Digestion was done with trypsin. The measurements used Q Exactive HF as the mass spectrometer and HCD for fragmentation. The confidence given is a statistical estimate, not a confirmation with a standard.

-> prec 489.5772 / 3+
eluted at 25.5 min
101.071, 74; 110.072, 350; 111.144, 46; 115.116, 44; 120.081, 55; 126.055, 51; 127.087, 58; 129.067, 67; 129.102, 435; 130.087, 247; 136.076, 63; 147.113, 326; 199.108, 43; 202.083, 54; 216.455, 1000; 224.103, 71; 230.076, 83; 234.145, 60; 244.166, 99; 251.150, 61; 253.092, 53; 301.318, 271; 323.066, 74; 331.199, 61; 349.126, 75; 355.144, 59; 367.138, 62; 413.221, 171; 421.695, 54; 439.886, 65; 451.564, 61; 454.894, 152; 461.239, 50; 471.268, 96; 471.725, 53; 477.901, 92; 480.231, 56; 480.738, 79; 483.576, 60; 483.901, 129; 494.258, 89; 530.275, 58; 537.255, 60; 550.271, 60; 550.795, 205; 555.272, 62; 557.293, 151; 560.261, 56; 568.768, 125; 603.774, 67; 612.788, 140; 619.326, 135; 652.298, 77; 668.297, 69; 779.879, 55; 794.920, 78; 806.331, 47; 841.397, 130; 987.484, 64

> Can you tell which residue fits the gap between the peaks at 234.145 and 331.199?
With a residue mass of 97.053, proline (P) matches the gap of 97.054.

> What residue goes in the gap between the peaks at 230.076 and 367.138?
Delta = 137.062; match: histidine (H) (residue mass 137.059).

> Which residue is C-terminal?
K (lysine).

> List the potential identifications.
NDHLNVRPSCPSK
Assignment confidence: 0.99

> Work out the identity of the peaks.
y1-H2O 129.102, imm H 110.072, y1 147.113, y1-NH3 130.087, y10^2 550.795, y11^3 413.221, y11^2 619.326, p-NH3^3 483.901, b10^2 568.768, y9^2 494.258, b2 230.076, b12-NH3^2 652.298, b3-H2O 349.126, b3 367.138, y12^3 451.564, y3 331.199, y2 234.145, p-H2O^3 483.576, b10-NH3^2 560.261, a2 202.083